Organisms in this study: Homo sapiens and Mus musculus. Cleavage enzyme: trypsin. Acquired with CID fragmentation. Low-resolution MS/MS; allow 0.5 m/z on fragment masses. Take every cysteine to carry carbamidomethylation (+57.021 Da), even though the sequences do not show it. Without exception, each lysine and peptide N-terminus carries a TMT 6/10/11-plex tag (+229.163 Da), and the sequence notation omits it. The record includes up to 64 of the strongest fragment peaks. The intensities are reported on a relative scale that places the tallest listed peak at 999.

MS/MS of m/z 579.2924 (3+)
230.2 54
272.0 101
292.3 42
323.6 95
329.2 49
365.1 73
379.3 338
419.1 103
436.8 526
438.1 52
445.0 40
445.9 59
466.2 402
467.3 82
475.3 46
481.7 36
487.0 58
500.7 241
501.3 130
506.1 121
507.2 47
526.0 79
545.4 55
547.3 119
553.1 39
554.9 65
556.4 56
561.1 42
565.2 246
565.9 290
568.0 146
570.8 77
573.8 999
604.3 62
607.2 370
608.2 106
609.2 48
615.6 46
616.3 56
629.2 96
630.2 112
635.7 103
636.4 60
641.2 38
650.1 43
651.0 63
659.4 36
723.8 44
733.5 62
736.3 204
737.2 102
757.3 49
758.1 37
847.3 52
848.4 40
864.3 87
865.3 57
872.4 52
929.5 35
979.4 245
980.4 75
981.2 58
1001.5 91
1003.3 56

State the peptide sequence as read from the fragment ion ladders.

The precursor m/z of 579.2924 at charge 3+ translates to a neutral mass of 1734.855 Da.

y-ion series, C-terminus onward, starting at 19.018 (water plus a proton):
y2 272.0: +253.0 = a gap consistent with P + R
y3 419.1: +147.1 = F
y4 506.1: +87.0 = S
y5 607.2: +101.1 = T
y6 736.3: +129.1 = E
y7 864.3: +128.0 = Q
y8 979.4: +115.1 = D
Last y ion to MH+: 756.5 = an unassigned stretch

The b series goes from the N-terminus, and its starting value is a proton (1.007):
b1 329.2: +328.2 = V with the terminal +229.16
b2 466.2: +137.0 = H
b3 629.2: +163.0 = Y
b4 757.3: +128.1 = Q
b5 872.4: +115.1 = D

The steps fix VHYQDQETSF<gap 253.0>, where a mass stands for residues that they leave open.

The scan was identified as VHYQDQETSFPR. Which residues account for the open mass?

The gap of 253.0 is PR, calculated 253.154.
Whole peptide: calculated 1734.853 Da, measured 1734.855.

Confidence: 0.99
Assignments: 272.0 [y(2)], 419.1 [y(3)], 506.1 [y(4)], 607.2 [y(5)], 736.3 [y(6)], 864.3 [y(7)], 979.4 [y(8)], 635.7 [y(10)(2+)], 329.2 [b(1)], 466.2 [b(2)], 629.2 [b(3)], 757.3 [b(4)], 379.3 [b(4)(2+)], 872.4 [b(5)], 436.8 [b(5)(2+)], 500.7 [b(6)(2+)], 565.2 [b(7)(2+)], 659.4 [b(9)(2+)], 847.3 [y(7)-NH3], 467.3 [b(2) M+1], 507.2 [y(4) M+1], 608.2 [y(5) M+1], 737.2 [y(6) M+1], 865.3 [y(7) M+1], 980.4 [y(8) M+1]